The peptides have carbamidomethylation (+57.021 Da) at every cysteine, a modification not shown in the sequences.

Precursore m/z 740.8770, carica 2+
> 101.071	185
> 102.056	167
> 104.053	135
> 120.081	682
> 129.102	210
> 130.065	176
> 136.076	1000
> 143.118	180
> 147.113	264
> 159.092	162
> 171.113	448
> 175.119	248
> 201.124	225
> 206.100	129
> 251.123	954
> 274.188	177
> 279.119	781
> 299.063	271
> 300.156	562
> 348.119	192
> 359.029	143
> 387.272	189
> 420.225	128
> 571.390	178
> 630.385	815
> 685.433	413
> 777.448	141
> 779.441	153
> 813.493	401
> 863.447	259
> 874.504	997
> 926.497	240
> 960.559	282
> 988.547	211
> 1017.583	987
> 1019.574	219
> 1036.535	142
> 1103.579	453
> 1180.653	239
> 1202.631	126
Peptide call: MFVDNPFPTTLAK
Certainty: 0.99
PTMs: none
Protein: Intraflagellar transport protein 122 homolog (Tb10.70.1660, Q38B65)
Location: 443-455
Taxon: Trypanosoma brucei
Observed mass: 1479.739 Da
Residues the ladder does not order: M1-F2, P8-A12
Fragment matches: 874.504 (y8); 251.123 (a2); 630.385 (y6); 279.119 (b2); 120.081 (imm F); 300.156 (PTT internal); 1103.579 (y10); 147.113 (y1); 201.124 (y2-NH3); 988.547 (y9); 129.102 (y1-H2O); 777.448 (y7); 104.053 (imm M); 1202.631 (y11)

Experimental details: The biological source of the sample is Trypanosoma brucei. Sample conditions: material: cells; time: bloodstream form. Digestion of the proteins employed trypsin. Acquisition instrument: Q Exactive. Note that fragments of known charge are reported as if singly charged.